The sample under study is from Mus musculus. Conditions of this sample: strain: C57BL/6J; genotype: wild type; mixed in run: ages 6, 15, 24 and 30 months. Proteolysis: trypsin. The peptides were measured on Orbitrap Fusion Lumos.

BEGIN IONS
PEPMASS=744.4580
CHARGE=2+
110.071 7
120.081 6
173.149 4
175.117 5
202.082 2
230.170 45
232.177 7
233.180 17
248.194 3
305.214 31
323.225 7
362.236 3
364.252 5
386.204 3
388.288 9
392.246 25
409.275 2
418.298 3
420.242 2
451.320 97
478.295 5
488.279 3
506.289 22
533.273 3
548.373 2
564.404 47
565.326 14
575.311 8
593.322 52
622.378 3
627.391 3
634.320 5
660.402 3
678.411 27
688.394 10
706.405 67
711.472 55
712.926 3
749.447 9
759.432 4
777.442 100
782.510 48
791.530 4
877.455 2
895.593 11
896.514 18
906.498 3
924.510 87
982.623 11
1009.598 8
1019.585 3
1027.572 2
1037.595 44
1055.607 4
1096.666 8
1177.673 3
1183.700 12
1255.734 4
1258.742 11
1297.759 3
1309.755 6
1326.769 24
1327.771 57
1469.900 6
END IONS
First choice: [TMTpro]-SNSLAFIK[TMTpro] (prob. 99%)
Modified residues: a TMTpro tag on the N-terminus and a TMTpro tag on K8
Error: +0.7 ppm
Share of listed intensity explained: 75%
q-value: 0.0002
Protein: Cytoplasmic dynein 1 heavy chain 1 (Dync1h1, Q9JHU4)
Protein's organism: Mus musculus
Observed mass: 1486.901 Da
What each peak is: 777.442 (b5+); 451.320 (y1+); 924.510 (b6+); 706.405 (b4+); 711.472 (y3+); 593.322 (b3+); 782.510 (y4+); 564.404 (y2+); 1037.595 (b7+); 305.214 (whole tag); 678.411 (a4+); 392.246 (b1+); 506.289 (b2+); 896.514 (a6+); 565.326 (a3+); 982.623 (y6+); 895.593 (y5+); 688.394 (b4-H2O+); 749.447 (a5+); 1096.666 (y7+); 1009.598 (a7+); 575.311 (b3-H2O+); 120.081 (immonium F); 478.295 (a2+); 364.252 (a1+); 759.432 (b5-H2O+); 906.498 (b6-H2O+); 386.204 (internal-NSLA); 488.279 (b2-H2O+); 1019.585 (b7-H2O+); 202.082 (internal-NS)